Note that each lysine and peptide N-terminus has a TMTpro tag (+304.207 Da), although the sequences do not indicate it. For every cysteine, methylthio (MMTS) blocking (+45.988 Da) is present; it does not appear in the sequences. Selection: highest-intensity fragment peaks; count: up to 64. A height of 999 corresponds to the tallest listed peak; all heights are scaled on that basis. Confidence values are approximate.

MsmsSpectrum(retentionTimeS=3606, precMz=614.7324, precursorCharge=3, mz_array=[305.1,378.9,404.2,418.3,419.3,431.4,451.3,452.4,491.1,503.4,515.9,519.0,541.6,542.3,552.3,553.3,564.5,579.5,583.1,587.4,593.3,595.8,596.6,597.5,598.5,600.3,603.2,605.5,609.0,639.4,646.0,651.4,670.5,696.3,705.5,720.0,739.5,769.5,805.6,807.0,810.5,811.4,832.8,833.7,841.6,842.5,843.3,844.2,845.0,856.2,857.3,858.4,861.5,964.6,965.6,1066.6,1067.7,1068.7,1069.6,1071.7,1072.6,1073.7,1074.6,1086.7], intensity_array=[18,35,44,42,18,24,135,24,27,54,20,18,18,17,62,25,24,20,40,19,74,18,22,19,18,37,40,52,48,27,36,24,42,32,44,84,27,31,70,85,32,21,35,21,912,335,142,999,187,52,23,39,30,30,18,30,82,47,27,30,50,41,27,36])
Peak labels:
451.3 → y1 +K
552.3 → y2 +T
651.4 → y3 +V
861.5 → y5 +PL
1086.7 → y8 +PGA
670.5 → y10++ +PR
720.0 → y11++ +V
404.2 → b1 +V
503.4 → b2 +V
600.3 → b3 +P
596.6 → b9++
646.0 → b10++ +V
739.5 → b4-NH3
452.4 → y1 isotope
553.3 → y2 isotope
Top candidate: VVPRPGAPLVTK (prob. 0.99)
Mods: only the fixed ones | Theoretical neutral mass: 1841.1748 Da | Bonds covered: 8 of 11 | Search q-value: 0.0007 | Organism: Homo sapiens | Order not fixed by the main ion series: P5-A7, P8-L9

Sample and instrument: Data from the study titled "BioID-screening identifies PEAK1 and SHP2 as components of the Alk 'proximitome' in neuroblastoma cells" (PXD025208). Material from Homo sapiens was analysed. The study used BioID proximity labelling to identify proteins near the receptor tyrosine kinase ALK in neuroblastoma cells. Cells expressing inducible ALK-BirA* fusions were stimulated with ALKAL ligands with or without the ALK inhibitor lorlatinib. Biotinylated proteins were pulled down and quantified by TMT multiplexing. Sample details: strain: neuroblastoma cell line expressing inducible ALK-BirA*; material: cells; extract: streptavidin pull-down of biotinylated proteins. Protease used: trypsin. Spectra were acquired by CID fragmentation; the instrument was Orbitrap Fusion Lumos. Fragment masses are of low resolution, good to about 0.5 m/z.